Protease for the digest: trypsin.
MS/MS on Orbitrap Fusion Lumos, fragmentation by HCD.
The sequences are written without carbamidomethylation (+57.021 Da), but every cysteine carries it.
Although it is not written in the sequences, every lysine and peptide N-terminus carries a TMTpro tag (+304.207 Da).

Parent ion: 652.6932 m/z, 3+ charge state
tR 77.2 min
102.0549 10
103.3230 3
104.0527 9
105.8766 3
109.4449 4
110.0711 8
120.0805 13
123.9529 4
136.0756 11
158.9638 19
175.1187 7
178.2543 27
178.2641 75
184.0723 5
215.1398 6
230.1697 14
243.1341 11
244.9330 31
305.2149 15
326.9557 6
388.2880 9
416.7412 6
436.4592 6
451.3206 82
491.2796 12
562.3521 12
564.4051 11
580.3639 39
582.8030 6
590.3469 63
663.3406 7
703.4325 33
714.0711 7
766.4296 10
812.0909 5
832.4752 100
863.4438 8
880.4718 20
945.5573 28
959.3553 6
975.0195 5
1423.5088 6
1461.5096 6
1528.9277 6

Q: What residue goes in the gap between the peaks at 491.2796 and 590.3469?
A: Measured gap 99.0673 versus residue mass 99.0684: a match to valine (V).

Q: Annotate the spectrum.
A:
102.05 → immonium E
104.05 → immonium M
215.14 → internal IE-CO
243.13 → internal IE
305.21 → cleaved tag
451.32 → y(1)
491.28 → b(2)
562.35 → a(3)
580.36 → y(2)
590.35 → b(3)
703.43 → b(4)
766.43 → y(4)
832.48 → b(5)
863.44 → y(5)-NH3
880.47 → y(5)
945.56 → b(6)

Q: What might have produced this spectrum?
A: EGVIELMNDAEK
Assignment confidence: 99%

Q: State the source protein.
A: Nesprin-1 (Syne1, Q6ZWR6), residues 5109 to 5120.